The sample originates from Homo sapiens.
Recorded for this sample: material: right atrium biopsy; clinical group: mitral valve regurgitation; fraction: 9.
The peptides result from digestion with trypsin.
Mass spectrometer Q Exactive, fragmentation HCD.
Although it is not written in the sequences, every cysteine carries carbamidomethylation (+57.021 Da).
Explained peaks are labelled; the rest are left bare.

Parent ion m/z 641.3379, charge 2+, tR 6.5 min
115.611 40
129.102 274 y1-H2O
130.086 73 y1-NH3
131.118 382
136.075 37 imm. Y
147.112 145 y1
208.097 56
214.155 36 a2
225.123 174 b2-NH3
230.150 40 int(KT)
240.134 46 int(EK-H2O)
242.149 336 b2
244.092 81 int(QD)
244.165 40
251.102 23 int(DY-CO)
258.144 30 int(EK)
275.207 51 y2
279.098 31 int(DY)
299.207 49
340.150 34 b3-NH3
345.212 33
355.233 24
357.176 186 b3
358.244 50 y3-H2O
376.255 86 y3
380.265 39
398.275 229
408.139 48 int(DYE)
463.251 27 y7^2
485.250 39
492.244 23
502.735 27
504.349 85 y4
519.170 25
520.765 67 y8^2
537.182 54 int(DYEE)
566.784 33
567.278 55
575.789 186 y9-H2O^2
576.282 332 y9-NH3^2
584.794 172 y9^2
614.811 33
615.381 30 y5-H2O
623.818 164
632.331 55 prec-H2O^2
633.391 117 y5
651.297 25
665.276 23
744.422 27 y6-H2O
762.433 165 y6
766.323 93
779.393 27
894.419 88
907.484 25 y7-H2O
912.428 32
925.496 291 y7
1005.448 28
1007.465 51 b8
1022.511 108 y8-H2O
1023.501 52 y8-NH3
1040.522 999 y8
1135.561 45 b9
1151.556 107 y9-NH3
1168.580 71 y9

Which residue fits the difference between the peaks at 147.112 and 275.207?
Observed 128.095, residue mass 128.095, matched to lysine (K).

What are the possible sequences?
1) LQDYEEKTKK - 0.99

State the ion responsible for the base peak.
That's y8 at m/z 1040.522, in other words the last 8 residues (DYEEKTKK), charge 1+.

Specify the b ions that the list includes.
b2, b3, b8 and b9.